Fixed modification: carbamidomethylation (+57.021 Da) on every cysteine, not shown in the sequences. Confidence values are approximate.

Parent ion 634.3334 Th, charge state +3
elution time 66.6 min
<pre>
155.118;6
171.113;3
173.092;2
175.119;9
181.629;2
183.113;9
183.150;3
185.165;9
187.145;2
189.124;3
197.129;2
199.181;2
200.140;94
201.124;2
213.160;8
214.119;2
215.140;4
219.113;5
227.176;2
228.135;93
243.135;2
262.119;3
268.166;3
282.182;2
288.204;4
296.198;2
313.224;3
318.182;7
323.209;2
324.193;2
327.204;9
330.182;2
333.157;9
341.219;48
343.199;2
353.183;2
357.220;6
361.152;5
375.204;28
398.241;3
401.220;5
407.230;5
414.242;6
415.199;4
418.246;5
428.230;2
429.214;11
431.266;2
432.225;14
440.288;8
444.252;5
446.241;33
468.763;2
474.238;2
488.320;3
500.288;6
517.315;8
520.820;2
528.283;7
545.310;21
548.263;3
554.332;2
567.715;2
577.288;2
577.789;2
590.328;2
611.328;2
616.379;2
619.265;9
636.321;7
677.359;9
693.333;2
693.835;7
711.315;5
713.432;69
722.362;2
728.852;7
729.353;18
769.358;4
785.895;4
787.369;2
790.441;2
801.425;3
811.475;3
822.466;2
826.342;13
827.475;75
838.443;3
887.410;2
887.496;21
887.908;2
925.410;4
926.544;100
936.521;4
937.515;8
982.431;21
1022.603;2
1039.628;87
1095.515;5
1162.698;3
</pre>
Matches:
* LTVCPESVQPLSSQSLR (90%)
Molecular formula: C80H137N23O28S; Precursor mass error: +3.1 ppm; Explained intensity: 10%; Cleavages seen: 9 of 16
Ions assigned:
y1: 175.119
a2: 187.145
b2-H2O: 197.129
b2: 215.140
y2: 288.204
b3-H2O: 296.198
y6-H2O++: 330.182
y8++: 444.252
a4: 446.241
b4: 474.238
y5: 590.328
y6: 677.359
b7-H2O: 769.358
b7: 787.369
y7: 790.441
y8: 887.496
Likely interfering peptide: NIIVNPQTVLR [z=2] - b2 228.135, b3 341.219, b4 440.288, y4 488.320, b5 554.332, y5 616.379, y6 713.432, y7 827.475, y8 926.544, y9 1039.628

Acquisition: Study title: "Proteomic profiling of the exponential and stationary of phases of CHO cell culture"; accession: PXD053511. Biological source: Cricetulus griseus. Sample conditions: strain: CHO-K1GS (non-antibody producing); material: cell pellet; medium: CD FortiCHO with 4 mM L-glutamine; treatment: cycloheximide before harvest; dose: 100 µg/ml for 5 min; time: 96 h (exponential phase). Peptides were generated by digestion with trypsin. The spectra come from Orbitrap Eclipse, and fragmentation was by HCD.